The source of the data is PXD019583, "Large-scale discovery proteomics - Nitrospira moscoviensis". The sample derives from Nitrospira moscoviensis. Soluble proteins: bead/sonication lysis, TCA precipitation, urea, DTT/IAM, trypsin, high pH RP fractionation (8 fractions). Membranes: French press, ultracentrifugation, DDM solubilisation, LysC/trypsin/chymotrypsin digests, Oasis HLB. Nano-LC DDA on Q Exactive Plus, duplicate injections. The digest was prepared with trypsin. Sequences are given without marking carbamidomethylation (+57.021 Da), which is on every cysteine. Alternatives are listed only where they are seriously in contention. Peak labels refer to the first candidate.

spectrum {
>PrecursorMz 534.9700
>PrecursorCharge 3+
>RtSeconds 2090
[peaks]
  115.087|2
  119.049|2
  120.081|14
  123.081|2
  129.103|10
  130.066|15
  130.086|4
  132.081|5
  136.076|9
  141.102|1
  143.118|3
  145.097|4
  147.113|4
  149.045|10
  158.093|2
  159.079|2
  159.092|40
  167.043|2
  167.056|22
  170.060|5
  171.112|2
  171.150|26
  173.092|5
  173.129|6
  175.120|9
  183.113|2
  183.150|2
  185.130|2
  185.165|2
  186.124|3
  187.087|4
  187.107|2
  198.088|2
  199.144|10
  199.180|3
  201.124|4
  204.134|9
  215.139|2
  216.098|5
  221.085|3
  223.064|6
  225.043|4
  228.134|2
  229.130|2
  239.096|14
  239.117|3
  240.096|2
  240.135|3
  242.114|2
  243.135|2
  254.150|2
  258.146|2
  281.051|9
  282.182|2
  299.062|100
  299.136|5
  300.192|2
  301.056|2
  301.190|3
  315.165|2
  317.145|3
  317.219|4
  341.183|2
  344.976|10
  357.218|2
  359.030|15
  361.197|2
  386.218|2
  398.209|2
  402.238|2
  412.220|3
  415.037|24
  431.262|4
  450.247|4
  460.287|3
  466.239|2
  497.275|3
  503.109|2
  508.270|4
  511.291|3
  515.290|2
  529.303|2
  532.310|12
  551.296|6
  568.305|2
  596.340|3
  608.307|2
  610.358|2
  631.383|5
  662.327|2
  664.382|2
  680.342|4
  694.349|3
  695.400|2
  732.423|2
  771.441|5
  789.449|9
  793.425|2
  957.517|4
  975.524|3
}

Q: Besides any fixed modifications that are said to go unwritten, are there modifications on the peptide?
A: No, nothing to report.

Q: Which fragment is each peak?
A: 147.113 y1+ +K | 204.134 y2+ +G | 317.219 y3+ +L | 431.262 y4+ +N | 532.310 y5+ +T | 631.383 y6+ +V | 732.423 y7+ +T | 789.449 y8+ +G | 975.524 y9+ +W | 199.144 b2+ +VV | 300.192 b3+ +T | 129.103 y1-H2O+ | 130.086 y1-NH3+ | 186.124 y2-H2O+ | 187.107 y2-NH3+ | 258.146 y5-NH3++ | 771.441 y8-H2O+ | 957.517 y9-H2O+ | 282.182 b3-H2O+ | 497.275 b6-H2O+ | 610.358 b7-H2O+ | 171.150 a2+ | 198.088 int ASG-H2O | 216.098 int ASG | 315.165 int VTN | 317.145 int TASG | 159.092 immonium W

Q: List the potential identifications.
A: VVTASGIWGTVTNLGK 0.99